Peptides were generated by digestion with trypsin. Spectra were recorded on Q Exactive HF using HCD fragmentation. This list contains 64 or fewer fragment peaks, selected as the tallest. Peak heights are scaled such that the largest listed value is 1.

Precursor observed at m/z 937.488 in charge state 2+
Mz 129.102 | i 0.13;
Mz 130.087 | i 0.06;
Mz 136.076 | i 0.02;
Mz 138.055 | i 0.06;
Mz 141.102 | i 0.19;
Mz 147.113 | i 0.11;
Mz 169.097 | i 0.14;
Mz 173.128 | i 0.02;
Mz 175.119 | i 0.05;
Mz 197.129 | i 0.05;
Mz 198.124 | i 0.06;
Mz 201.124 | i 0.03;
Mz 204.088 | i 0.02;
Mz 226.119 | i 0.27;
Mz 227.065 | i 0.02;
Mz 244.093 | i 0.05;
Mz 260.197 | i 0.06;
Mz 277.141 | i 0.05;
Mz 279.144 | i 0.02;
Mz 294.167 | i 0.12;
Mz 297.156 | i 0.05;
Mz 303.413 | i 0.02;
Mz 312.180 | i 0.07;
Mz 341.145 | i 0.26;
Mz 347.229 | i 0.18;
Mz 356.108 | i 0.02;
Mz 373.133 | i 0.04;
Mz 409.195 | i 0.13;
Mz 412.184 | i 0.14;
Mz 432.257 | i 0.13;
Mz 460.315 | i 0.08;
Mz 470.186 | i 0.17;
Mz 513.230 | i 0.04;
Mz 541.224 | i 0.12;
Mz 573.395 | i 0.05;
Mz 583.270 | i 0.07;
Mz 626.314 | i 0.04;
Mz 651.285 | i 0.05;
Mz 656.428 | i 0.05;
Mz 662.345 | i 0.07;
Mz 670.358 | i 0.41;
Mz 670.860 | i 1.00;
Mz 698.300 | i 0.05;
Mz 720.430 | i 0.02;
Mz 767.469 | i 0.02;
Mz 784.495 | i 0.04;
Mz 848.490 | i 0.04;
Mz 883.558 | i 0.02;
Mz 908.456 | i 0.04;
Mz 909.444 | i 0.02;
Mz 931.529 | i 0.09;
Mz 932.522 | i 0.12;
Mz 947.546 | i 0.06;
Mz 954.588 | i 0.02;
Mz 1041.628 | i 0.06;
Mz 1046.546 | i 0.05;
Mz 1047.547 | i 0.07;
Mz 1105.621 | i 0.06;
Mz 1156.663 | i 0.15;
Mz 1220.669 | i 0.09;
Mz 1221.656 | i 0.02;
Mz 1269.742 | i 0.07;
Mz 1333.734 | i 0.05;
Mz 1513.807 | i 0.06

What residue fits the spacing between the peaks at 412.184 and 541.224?
Gap 129.040: glutamate (E), residue mass 129.043.

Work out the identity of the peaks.
* 147.11 = y1
* 260.20 = y2
* 347.23 = y3
* 460.32 = y4
* 573.40 = y5
* 720.43 = y6
* 848.49 = y7
* 947.55 = y8
* 1105.62 = y10
* 1220.67 = y11
* 1333.73 = y12
* 169.10 = b2
* 297.16 = b3
* 412.18 = b4
* 541.22 = b5
* 129.10 = y1-H2O
* 130.09 = y1-NH3
* 784.50 = y7-CH4SO
* 883.56 = y8-CH4SO
* 1041.63 = y10-CH4SO
* 1156.66 = y11-CH4SO
* 1269.74 = y12-CH4SO
* 1513.81 = y14-CH4SO
* 279.14 = b3-H2O
* 141.10 = a2
* 513.23 = a5
* 341.15 = internal-PQD
* 373.13 = internal-QDE
* 470.19 = internal-PQDE
* 583.27 = internal-PQDEI
* 698.30 = internal-PQDEID

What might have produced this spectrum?
APQDEIDSAVQM(+15.99)LLSLK, probability 0.99

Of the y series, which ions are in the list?
y1, y2, y3, y4, y5, y6, y7, y8, y10, y11 and y12.

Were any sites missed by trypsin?
There are none.

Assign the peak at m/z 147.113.
Identity of m/z 147.113: y1 - the last residue (K), charge 1+.